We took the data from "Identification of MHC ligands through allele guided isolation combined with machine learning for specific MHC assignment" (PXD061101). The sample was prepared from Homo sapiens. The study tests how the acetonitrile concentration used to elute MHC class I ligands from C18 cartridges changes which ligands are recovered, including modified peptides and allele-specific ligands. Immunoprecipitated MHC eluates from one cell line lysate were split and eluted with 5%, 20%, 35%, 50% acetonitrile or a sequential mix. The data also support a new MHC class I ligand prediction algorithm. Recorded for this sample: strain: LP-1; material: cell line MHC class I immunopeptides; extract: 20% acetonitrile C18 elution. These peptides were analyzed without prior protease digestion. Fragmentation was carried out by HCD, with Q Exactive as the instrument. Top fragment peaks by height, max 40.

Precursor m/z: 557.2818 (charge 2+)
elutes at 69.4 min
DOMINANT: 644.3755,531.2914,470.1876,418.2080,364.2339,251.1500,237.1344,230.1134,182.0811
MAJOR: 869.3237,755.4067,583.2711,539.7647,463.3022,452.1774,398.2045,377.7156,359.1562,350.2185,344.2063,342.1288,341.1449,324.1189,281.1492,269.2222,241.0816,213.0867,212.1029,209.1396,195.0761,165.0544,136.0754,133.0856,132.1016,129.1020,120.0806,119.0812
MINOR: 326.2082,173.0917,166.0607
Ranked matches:
1. [Gln->pyro-Glu]-QETQLIHVY	0.99
Elemental formula: C51H76N12O16
Calculated monoisotopic mass: 1112.5502 Da
Precursor error: -1.1 ppm
Matched intensity: 71%
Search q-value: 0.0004
Species: Homo sapiens
Measured neutral mass: 1112.549 Da
Peak identities:
| m/z | ion |
|---|---|
| 418.2080 | y3 |
| 644.3755 | y5 |
| 230.1134 | int(TQ) |
| 237.1344 | int(HV) |
| 251.1500 | int(IH) |
| 470.1876 | b4 |
| 364.2339 | int(LIH) |
| 531.2914 | y4 |
| 182.0811 | y1 |
| 136.0754 | immonium Y |
| 452.1774 | b4-H2O |
| 350.2185 | int(IHV) |
| 342.1288 | b3 |
| 341.1449 | int(ETQ-H2O) |
| 755.4067 | y6-NH3 |
| 241.0816 | b2 |
| 463.3022 | int(LIHV) |
| 583.2711 | b5 |
| 212.1029 | int(TQ-H2O) |
| 324.1189 | b3-H2O |
| 213.0867 | a2 |
| 209.1396 | int(HV-CO) |
| 359.1562 | int(ETQ) |
| 281.1492 | y2 |